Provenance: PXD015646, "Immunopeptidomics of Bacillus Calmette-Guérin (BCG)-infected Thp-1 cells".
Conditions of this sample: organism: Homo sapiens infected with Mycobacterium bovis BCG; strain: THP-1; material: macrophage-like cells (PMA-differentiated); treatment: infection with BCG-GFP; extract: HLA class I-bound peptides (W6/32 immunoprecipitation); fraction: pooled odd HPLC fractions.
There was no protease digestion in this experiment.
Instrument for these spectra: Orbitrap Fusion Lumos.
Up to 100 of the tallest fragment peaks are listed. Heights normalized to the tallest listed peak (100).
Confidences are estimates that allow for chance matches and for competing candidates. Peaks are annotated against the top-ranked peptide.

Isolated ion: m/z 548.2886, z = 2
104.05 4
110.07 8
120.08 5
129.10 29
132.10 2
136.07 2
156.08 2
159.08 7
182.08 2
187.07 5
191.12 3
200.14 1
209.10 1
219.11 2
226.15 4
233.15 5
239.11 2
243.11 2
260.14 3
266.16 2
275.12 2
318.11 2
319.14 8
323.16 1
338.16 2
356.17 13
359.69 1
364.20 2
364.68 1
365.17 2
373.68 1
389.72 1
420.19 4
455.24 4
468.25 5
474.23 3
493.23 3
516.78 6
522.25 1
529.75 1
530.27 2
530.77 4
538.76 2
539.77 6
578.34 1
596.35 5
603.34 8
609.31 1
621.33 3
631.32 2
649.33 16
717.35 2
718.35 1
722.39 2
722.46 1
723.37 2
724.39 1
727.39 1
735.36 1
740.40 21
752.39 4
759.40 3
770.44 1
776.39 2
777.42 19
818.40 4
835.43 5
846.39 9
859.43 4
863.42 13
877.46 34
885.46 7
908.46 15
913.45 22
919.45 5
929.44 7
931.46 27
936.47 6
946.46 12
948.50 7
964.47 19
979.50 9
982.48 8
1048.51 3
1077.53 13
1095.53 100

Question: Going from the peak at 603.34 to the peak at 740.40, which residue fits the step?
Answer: It works out to 137.06, which fits histidine (H) (residue mass 137.06).

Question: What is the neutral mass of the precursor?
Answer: 1094.563 Da, obtained as 2 × (m/z − 1.00728).

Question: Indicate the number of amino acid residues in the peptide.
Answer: Number of residues: 9.

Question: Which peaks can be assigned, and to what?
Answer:
ion	m/z
y1 +L	132.10
y2 +T	233.15
y5 +KNQ	603.34
y6 +H	740.40
y7 +H	877.46
y8 +A	948.50
b2 +FA	219.11
b3 +H	356.17
b4 +H	493.23
b5 +K	621.33
b6 +N	735.36
b7 +Q	863.42
b8 +T	964.47
y6-H2O	722.39
y6-NH3	723.37
y8-NH3	931.46
b3-H2O	338.16
b6-H2O	717.35
b7-NH3	846.39
b8-H2O	946.46
b8-NH3++	474.23
a2	191.12
a7	835.43
a8	936.47
p-NH3++	539.77
Imm-H	110.07
Imm-F	120.08

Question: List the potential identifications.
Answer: FAHHKNQTL [firm, 99%]
Looks chimeric with: DAMKTKTHY (2+), giving y1 182.08, b2 187.07, b3 318.11, y2 319.14, y3 420.19, y5 649.33, b7 776.39, y6 777.42, y7 908.46, b8 913.45, y8 979.50